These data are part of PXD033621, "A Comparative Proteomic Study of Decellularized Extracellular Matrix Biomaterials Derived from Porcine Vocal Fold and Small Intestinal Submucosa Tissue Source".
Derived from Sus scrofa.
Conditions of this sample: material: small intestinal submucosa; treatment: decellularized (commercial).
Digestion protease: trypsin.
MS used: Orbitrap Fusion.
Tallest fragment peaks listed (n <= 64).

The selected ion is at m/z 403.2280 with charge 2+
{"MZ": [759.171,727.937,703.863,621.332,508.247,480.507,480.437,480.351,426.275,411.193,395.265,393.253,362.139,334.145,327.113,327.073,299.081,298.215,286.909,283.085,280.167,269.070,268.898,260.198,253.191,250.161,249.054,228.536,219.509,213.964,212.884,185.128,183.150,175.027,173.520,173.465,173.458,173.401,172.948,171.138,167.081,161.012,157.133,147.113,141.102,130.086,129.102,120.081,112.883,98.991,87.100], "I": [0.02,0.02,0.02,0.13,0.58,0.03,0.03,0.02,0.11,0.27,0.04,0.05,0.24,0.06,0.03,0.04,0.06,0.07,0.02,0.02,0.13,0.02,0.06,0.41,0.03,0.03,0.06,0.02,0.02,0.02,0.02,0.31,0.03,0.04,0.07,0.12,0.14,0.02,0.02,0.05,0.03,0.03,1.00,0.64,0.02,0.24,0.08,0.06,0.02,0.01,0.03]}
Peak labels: 147.113 (y1), 260.198 (y2), 411.193 (y3), 508.247 (y4), 621.332 (y5), 185.128 (b2), 298.215 (b3), 395.265 (b4), 129.102 (y1-H2O), 130.086 (y1-NH3), 157.133 (a2), 249.054 (internal-PC[+47.9847]), 362.139 (internal-IPC[+47.9847])
ID: AIIPC[+47.9847]IK
Probability: 45%
Other candidates: AILPC[+47.9847]IK, 45%
The I/L forms fit the peaks equally well.
Measured neutral mass: 804.441 Da